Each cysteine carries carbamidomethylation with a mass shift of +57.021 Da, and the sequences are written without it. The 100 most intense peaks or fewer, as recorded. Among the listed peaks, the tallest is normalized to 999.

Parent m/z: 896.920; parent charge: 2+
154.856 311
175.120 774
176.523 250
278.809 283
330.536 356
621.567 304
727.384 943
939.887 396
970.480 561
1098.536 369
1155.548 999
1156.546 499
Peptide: DQGSLHGGAAGDAGSTVHR
Conf.: good
Mods: none
Formula: C71H113N27O28
Calculated monoisotopic mass: 1791.8248 Da
Intensity explained: 69%
Cleavages seen: 5 of 18
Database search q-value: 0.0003
From protein: Uncharacterized protein (LtaPh_2206691, A0A640KGV0)
Residues: 152-170
Ions assigned: 175.120 is y1, 727.384 is y7, 970.480 is y10, 1098.536 is y12, 1155.548 is y13, 1156.546 is y13 iso1

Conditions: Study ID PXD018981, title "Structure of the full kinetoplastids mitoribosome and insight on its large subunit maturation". Species listed for the study: Leishmania tarentolae and Trypanosoma cruzi cruzi. The proteins underwent trypsin digestion. The spectra were recorded on Q Exactive.